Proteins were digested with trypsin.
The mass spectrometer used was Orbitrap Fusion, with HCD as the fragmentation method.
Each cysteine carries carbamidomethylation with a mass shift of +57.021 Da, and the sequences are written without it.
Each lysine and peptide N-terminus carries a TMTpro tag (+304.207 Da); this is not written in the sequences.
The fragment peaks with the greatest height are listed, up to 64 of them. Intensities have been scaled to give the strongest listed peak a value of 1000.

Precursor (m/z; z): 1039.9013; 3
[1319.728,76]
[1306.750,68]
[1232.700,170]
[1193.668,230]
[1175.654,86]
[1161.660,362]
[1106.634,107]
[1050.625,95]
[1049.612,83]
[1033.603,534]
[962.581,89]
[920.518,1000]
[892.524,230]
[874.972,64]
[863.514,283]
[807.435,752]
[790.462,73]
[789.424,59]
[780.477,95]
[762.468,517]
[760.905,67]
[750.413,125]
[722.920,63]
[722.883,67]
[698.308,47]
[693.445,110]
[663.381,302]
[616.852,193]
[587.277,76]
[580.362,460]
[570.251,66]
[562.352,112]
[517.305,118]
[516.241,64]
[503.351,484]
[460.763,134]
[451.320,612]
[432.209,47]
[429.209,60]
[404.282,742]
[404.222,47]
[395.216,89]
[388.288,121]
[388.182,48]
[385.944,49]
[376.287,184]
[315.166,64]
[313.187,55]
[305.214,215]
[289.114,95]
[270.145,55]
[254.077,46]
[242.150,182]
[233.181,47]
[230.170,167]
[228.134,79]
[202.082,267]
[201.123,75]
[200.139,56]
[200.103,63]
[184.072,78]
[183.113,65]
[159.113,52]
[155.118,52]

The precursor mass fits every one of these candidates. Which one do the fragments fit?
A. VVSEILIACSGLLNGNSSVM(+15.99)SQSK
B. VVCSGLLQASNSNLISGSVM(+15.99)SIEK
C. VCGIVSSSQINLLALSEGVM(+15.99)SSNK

B. Matching b and y ions: 3 for A, 14 for B and 3 for C.

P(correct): 99%
Assigned peaks: 183.113 (int IS-H2O) | 184.072 (int SN-H2O) | 200.103 (int QA) | 200.139 (int NL-CO) | 201.123 (int IS) | 202.082 (int SN) | 228.134 (int NL) | 242.150 (int LQ) | 289.114 (int SNS) | 305.214 (whole tag) | 313.187 (int LQA) | 315.166 (int SNL) | 376.287 (a1) | 404.282 (b1) | 429.209 (int NSNL) | 451.320 (y1) | 503.351 (b2) | 562.352 (y2-H2O) | 580.362 (y2) | 663.381 (b3) | 693.445 (y3) | 750.413 (b4) | 762.468 (y4-H2O) | 780.477 (y4) | 789.424 (b5-H2O) | 807.435 (b5) | 863.514 (y5-CH4SO) | 892.524 (a6) | 920.518 (b6) | 962.581 (y6-CH4SO) | 1033.603 (b7) | 1049.612 (y7-CH4SO) | 1050.625 (y7-CH4SO isotope) | 1106.634 (y8-CH4SO) | 1161.660 (b8) | 1193.668 (y9-CH4SO) | 1232.700 (b9) | 1306.750 (y10-CH4SO) | 1319.728 (b10)